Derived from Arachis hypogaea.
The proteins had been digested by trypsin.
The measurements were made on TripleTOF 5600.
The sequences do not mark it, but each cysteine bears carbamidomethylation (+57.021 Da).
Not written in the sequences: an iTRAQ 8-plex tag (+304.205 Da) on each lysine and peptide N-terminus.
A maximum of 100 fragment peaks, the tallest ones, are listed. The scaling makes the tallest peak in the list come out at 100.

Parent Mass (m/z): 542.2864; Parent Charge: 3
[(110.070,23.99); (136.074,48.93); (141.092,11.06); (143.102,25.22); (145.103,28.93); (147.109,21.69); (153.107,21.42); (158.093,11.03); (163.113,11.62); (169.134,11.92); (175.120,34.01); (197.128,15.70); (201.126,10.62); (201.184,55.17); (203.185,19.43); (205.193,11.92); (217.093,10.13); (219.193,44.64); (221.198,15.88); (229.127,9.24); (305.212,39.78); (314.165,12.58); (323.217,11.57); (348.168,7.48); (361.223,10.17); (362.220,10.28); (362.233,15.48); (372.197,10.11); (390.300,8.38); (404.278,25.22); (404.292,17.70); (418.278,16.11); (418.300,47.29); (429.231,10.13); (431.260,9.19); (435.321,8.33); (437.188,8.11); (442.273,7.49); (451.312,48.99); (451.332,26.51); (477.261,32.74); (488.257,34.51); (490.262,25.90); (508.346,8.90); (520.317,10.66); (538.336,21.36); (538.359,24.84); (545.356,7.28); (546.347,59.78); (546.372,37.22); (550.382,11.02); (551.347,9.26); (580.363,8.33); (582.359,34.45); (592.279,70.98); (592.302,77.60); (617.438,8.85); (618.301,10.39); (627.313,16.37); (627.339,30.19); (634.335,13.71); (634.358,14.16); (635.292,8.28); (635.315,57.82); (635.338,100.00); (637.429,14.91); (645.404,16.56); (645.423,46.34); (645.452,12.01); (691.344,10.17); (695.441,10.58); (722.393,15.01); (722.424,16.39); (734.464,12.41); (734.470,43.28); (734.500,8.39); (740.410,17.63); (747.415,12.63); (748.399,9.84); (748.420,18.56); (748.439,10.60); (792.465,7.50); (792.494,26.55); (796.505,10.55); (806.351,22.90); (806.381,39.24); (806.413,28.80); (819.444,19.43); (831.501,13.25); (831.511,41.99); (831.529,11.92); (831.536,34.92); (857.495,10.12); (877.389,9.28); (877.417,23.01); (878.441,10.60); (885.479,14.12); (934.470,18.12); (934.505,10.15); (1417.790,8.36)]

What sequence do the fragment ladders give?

The 3+ precursor ion, m/z 542.2864, has neutral mass 1623.837 Da.

We read the y series from the C-terminus, starting from water plus a proton (19.018):
y1 175.120: +156.102 = R
y ion 488.257: +313.137 = an unassigned stretch
y ion 635.315: +147.058 = F
y ion 819.444: +184.129 = tentatively A + L/I, order unknown
y ion 934.470: +115.026 = D
The gap from the last y ion to the whole peptide (MH+) is 690.37, which corresponds to an unassigned stretch

b ladder from the N-terminus, baseline proton = 1.007:
b1 362.233: +361.226 = G with the terminal +304.21
b2 477.261: +115.028 = maybe D
b3 592.279: +115.018 = D
b4 691.344: +99.065 = V
b5 806.381: +115.037 = D
b6 877.417: +71.036 = A

Joining the ladders at b 877.417 and y 635.315: 113.12 = L/I

So far the sequence reads G[gap 115.028]DVDALF[gap 313.137]R, with masses in place of the unread parts. L = Leu or Ile.

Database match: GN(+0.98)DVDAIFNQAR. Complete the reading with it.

N(+0.98) accounts for the 115.028 gap (calc. 115.027).
NQA accounts for the 313.137 gap (calc. 313.139).
Total: 1623.816 Da calculated, 1623.837 Da from the precursor.

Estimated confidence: highly likely, 90%
Marked peaks:
ion	m/z
y1-NH3	158.093
y1	175.120
y2-NH3	229.127
whole tag	305.212
b1	362.233
b2	477.261
y4	488.257
b3	592.279
y5-NH3	618.301
y5	635.315
b4	691.344
y6	748.420
b5	806.381
y7	819.444
b6	877.417
y8	934.470